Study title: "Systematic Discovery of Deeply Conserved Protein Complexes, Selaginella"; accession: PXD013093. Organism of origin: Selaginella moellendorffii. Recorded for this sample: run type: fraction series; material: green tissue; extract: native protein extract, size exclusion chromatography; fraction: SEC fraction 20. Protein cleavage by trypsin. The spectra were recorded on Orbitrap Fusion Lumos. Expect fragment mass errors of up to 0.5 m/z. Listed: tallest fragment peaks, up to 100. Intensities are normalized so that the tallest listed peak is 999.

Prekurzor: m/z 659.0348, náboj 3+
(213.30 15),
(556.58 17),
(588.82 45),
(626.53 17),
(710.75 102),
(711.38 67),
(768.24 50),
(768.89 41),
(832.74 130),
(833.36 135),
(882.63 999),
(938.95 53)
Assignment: VLVEDPSFRPLVELYAK, probability 90%
Theoretical neutral mass: 1974.0826 Da
Intensity explained: 21%
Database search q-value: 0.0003
Stretches of unproven order: P6-K17
Peak labels: {"y12^2+": 710.75, "y13^2+": 768.24, "y14^2+": 832.74, "y16^2+": 938.95, "b2": 213.30}